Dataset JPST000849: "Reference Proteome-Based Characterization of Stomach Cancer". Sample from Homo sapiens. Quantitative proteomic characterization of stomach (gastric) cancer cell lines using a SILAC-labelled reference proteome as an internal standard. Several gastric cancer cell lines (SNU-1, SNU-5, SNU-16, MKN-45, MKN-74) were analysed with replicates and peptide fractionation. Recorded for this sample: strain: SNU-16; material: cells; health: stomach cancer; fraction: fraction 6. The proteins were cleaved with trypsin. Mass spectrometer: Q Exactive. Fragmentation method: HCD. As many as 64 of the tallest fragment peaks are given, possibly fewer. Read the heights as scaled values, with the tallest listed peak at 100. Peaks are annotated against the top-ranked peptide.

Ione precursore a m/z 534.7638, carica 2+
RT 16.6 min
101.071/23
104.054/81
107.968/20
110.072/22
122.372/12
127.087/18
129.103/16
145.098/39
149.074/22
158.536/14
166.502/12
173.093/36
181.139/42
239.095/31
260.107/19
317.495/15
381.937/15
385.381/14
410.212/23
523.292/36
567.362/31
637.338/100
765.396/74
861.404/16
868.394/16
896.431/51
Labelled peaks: y_1+ 181.139, y_3+ 410.212, y_4+ 523.292, y_5+ 637.338, y_6+ 765.396, y_7+ 896.431, b_2+ 173.093, a_2+ 145.098, int. MQ 260.107, imm Q 101.071, imm M 104.054
Interpretation: ATMQNLNDR(+6) 0.99
PTMs: a heavy SILAC label on R9; Molecular formula: C35[13C]6H71N15O16S; Monoisotopic mass: 1067.5125 Da; Error: +0.5 ppm; Cleavages seen: 6 of 8; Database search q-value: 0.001